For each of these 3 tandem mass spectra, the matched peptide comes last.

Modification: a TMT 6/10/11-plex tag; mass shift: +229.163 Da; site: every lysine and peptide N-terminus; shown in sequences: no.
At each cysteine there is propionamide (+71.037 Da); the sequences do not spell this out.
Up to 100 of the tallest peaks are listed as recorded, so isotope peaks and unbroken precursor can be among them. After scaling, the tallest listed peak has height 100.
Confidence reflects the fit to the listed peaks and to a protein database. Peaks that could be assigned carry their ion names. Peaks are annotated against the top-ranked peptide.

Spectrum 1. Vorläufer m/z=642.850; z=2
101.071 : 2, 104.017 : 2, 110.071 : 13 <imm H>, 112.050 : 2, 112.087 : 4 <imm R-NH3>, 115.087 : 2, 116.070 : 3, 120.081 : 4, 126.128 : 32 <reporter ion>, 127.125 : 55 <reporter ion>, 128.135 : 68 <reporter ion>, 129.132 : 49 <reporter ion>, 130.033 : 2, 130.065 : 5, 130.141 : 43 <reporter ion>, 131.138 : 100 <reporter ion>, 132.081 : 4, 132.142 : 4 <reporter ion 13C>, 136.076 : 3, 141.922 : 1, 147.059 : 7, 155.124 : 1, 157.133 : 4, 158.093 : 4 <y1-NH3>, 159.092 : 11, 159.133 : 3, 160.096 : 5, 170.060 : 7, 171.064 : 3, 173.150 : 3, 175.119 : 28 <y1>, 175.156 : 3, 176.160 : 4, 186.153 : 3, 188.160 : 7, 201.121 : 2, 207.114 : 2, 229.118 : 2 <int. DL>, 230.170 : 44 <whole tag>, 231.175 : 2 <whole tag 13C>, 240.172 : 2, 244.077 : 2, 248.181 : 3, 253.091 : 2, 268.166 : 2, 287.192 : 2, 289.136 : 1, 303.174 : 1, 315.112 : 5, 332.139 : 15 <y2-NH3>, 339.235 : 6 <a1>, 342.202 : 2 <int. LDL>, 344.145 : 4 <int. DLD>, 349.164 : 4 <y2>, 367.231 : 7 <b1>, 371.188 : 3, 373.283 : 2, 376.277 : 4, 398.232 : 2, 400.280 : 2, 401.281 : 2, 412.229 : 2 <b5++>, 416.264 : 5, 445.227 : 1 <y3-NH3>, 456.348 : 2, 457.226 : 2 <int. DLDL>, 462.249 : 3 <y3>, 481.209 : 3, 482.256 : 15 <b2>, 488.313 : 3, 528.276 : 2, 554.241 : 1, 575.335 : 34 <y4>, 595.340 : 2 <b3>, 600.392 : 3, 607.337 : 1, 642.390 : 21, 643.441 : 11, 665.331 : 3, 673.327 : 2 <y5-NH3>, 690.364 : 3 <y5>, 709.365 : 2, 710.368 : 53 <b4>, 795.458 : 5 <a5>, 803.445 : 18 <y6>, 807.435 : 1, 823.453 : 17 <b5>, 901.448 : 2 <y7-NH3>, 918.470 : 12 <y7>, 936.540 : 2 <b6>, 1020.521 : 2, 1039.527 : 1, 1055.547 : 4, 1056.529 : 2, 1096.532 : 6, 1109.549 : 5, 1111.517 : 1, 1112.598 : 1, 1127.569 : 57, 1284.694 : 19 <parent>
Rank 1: HDLDLICR (near certain, 99%)
Neutral mass: 1283.685 Da; Order taken from the database: none

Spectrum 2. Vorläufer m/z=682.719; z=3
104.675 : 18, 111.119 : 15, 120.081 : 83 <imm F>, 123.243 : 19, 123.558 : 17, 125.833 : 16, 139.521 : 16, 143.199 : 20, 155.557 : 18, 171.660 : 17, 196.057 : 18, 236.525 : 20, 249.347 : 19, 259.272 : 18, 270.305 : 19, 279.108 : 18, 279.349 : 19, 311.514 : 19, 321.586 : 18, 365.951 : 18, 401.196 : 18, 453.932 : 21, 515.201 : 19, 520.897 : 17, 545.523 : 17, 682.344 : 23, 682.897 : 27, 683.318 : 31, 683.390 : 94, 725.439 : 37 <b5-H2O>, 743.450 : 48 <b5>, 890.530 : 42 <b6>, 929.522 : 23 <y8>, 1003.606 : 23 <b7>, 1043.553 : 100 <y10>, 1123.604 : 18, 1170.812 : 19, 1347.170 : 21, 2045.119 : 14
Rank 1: LPTTTFIGGPENTLSLR (very likely, 90%)
Taxon: Mus musculus; Neutral mass: 2045.135 Da; Order taken from the database: L1-T5, P10-R17

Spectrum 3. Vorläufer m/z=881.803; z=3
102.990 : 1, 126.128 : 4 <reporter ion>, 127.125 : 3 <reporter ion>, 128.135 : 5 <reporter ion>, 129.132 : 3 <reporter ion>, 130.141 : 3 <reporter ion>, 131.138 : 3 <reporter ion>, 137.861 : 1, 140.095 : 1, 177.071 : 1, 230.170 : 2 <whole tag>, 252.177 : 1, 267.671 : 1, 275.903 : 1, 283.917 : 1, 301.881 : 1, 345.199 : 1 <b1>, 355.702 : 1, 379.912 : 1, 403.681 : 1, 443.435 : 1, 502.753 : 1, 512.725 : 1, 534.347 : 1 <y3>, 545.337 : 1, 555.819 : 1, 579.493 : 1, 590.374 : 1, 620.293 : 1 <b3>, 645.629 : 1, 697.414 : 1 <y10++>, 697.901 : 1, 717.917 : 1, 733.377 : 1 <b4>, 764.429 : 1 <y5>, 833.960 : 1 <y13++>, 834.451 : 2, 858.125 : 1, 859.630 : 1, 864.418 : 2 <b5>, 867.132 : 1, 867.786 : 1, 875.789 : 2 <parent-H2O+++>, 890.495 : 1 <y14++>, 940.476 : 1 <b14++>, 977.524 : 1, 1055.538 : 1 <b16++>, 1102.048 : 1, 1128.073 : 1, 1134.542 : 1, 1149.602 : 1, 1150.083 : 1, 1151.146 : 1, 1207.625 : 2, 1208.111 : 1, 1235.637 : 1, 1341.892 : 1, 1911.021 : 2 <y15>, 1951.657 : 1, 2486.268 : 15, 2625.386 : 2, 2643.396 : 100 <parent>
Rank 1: DTCIMISGESGAGKTEASK (very likely, 90%)
Taxon: Mus musculus; Neutral mass: 2642.387 Da; Order taken from the database: T2-C3, S7-E9, S10-K14, T15-E16, A17-K19

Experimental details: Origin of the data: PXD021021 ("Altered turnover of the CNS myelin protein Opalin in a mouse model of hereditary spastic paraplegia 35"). Sample organism: Mus musculus. The digestion used trypsin. The mass spectrometer was LTQ Orbitrap Velos. Fragment m/z values are singly charged equivalents where a charge could be assigned, and as recorded otherwise.